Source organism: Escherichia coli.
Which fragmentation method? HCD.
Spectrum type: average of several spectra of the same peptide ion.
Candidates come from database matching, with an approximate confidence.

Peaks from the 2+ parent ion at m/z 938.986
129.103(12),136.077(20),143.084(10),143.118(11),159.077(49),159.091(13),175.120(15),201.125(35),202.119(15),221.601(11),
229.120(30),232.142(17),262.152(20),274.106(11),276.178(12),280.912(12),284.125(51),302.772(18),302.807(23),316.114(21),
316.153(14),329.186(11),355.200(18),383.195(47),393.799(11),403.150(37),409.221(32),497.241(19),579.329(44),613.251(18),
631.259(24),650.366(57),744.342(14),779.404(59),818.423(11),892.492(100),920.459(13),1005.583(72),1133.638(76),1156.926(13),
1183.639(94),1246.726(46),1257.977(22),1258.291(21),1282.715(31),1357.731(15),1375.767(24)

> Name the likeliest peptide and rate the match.
DLSE[+57.0215]ELQILEAGLFSR (probable, 95%)

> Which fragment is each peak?
175.120	y1
201.125	a2
229.120	b2
262.152	y2
274.106	internal-SE[+57.0215]
316.114	internal-E[+57.0215]E
316.153	b3
403.150	internal-SE[+57.0215]E
409.221	y3
579.329	y5
613.251	b5-H2O
631.259	b5
650.366	y6
744.342	b6
779.404	y7
892.492	y8
1005.583	y9
1133.638	y10
1246.726	y11
1375.767	y12

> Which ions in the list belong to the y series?
y1, y2, y3, y5, y6, y7, y8, y9, y10, y11 and y12.

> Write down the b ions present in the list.
b2, b3, b5 and b6.

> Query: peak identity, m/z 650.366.
The peak at m/z 650.366 is assigned to y6, which represents the last 6 residues (AGLFSR), charge 1+.

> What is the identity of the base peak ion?
mz=892.492; ion=y8; description=the last 8 residues (LEAGLFSR), charge 1+